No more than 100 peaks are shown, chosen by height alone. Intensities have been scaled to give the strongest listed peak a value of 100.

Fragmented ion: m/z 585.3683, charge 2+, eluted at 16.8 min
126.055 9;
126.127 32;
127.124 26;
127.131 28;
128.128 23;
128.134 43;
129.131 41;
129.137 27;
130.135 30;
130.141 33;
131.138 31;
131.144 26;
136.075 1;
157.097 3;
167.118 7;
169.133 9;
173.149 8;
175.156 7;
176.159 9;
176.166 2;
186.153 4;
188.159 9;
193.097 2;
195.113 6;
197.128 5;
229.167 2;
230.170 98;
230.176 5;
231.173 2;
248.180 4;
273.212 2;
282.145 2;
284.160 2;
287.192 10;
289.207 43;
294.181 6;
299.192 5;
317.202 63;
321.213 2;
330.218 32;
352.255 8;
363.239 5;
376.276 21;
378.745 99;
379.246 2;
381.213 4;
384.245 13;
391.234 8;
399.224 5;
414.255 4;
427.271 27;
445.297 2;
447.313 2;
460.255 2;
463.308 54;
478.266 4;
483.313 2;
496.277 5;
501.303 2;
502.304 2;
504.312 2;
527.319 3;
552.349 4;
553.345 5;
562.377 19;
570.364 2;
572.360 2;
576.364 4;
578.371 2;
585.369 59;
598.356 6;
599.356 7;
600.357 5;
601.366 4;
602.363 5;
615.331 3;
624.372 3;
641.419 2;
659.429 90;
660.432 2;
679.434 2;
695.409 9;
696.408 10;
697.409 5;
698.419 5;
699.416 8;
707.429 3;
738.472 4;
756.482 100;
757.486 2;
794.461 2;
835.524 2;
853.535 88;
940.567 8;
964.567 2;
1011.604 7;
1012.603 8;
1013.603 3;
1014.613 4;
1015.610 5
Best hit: (+229.16)-SPPPVSK(+229.16)
Estimated confidence: 99%
Other contenders: -
Theoretical neutral mass: 1168.7222 Da | Error: -0.1 ppm | Protein match: Serine/arginine-rich splicing factor 2 (Srsf2, Q6PDU1)
Matched peaks: [(126.127, "reporter"), (127.124, "reporter"), (127.131, "reporter"), (128.128, "reporter"), (128.134, "reporter"), (129.131, "reporter"), (129.137, "reporter"), (130.135, "reporter"), (130.141, "reporter"), (131.138, "reporter"), (131.144, "reporter"), (167.118, "internal PP-28"), (169.133, "internal PV-28"), (195.113, "internal PP"), (197.128, "internal PV"), (230.170, "intact tag"), (231.173, "intact tag M+1"), (284.160, "internal PVS"), (289.207, "a1"), (294.181, "internal PPV"), (317.202, "b1"), (321.213, "y4-18^2"), (330.218, "y4^2"), (376.276, "y1"), (378.745, "y5^2"), (379.246, "y5^2 M+1"), (381.213, "internal PPVS"), (391.234, "internal PPPV"), (414.255, "b2"), (427.271, "y6^2"), (445.297, "y2-18"), (463.308, "y2"), (478.266, "internal PPPVS"), (483.313, "a3"), (562.377, "y3"), (576.364, "precursor-18^2"), (585.369, "precursor^2"), (641.419, "y4-18"), (659.429, "y4"), (660.432, "y4 M+1"), (679.434, "a5"), (707.429, "b5"), (738.472, "y5-18"), (756.482, "y5"), (757.486, "y5 M+1"), (794.461, "b6"), (835.524, "y6-18"), (853.535, "y6")]

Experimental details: The sample was obtained from Rattus norvegicus. enzyme=trypsin. Peptides were fragmented with HCD and the spectra were recorded on Orbitrap Fusion.